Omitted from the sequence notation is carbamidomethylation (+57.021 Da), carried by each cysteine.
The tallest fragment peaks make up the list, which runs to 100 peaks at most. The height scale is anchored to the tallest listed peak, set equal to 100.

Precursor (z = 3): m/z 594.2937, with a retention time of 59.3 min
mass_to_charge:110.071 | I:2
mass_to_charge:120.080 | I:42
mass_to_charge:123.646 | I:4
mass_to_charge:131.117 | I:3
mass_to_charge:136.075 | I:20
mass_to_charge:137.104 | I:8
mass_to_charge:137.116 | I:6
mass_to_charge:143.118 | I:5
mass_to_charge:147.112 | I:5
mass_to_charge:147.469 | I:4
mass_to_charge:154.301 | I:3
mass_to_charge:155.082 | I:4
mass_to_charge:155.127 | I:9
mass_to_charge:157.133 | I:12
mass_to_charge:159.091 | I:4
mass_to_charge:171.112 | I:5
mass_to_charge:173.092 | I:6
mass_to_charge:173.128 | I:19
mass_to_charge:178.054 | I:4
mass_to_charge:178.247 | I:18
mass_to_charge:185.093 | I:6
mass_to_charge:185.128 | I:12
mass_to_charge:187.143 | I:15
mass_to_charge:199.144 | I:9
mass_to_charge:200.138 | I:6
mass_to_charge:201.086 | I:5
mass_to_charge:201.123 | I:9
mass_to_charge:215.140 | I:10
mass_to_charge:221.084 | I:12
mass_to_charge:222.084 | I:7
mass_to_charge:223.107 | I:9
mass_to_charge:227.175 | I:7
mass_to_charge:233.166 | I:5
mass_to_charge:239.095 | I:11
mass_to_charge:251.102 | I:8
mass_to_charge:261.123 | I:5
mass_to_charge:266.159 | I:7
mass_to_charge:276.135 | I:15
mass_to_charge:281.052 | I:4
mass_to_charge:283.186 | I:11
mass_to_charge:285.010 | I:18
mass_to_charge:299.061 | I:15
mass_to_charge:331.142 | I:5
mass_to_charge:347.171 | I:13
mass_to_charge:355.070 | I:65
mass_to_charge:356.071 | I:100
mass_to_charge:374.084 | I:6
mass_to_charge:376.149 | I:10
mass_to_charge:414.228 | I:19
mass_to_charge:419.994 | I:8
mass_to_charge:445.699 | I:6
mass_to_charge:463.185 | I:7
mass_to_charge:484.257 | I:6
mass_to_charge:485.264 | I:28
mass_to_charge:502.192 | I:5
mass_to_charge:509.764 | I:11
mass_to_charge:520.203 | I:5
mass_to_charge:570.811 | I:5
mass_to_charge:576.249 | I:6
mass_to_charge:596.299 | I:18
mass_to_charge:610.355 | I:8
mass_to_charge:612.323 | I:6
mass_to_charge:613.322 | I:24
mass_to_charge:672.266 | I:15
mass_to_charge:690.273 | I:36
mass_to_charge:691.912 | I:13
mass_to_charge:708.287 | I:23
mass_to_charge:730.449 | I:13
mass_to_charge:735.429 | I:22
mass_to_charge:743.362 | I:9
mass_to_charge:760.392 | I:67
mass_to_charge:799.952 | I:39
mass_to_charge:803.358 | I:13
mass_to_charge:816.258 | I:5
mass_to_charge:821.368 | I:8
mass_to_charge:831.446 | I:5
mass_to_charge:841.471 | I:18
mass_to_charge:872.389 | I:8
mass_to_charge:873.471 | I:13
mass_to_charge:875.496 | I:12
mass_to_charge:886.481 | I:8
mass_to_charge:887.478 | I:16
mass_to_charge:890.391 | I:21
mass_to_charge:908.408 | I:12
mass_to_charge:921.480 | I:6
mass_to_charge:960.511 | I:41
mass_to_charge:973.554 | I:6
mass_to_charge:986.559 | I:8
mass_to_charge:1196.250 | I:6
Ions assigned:
imm. F	120.080
imm. Y	136.075
y1-18	137.116
y1	155.127
a2	185.093
y2-17	266.159
y2	283.186
internal QAM	331.142
internal FQA	347.171
b3	376.149
y3	414.228
b4	463.185
y4	485.264
b5-18	502.192
b5	520.203
y5-17	596.299
y5	613.322
b7-18	690.273
b7	708.287
y6-17	743.362
y6	760.392
b8-18	803.358
b8	821.368
y7	873.471
b9-18	890.391
b9	908.408
y8	960.511
Call: DPYSGSTISLFQAMQK(+8)
Confidence: 0.99
Backbone bonds with an ion: 12 of 15; Source protein: Plectin (PLEC, Q15149); Residues: 3575-3590; Order not fixed by the main ion series: D1-Y3, S6-T7

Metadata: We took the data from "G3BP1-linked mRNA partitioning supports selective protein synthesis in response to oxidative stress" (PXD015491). Sample organism: Homo sapiens. Recorded for this sample: strain: PC-3; material: cells; extract: streptavidin pull-down of APEX-biotinylated proteins; silac mix: light empty-vector APEX control and heavy APEX-G3BP1. enzyme=trypsin. How were the spectra acquired? On Orbitrap Fusion Lumos, using HCD.